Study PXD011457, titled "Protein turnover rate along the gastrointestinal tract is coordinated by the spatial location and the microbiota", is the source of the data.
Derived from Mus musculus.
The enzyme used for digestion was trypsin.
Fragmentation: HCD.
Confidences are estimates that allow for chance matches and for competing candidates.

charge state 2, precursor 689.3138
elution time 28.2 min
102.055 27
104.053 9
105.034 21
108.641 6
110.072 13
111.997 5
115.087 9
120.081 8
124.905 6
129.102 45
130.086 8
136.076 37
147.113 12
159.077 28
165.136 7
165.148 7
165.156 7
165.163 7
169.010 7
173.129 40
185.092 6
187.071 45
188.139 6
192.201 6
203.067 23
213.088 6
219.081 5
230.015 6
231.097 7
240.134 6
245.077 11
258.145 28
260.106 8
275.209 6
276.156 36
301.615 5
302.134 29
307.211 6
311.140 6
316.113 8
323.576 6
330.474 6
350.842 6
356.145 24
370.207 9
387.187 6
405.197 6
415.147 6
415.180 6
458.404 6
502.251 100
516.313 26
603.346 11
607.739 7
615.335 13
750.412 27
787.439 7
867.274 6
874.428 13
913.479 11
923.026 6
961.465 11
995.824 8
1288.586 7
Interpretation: ADETSMQLPEEK
Chance of being right: 0.99
Competing matches: none close
Mods: none | Molecular formula: C56H92N14O24S | Mass error: +0.1 ppm | Bond coverage: 9 of 11 | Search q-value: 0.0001 | Protein: MANSC domain-containing protein 1 (Mansc1, Q9CR33) | Residues: 187-198 | Organism: Mus musculus | Order taken from the database: A1-D2, M6-Q7
Peak labels:
  147.113 y1
  276.156 y2
  405.197 y3
  502.251 y4
  615.335 y5
  874.428 y7
  961.465 y8
  187.071 b2
  316.113 b3
  129.102 y1-H2O
  130.086 y1-NH3
  258.145 y2-H2O
  387.187 y3-H2O
  159.077 a2
  356.145 int. PEE
  102.055 imm. E
  104.053 imm. M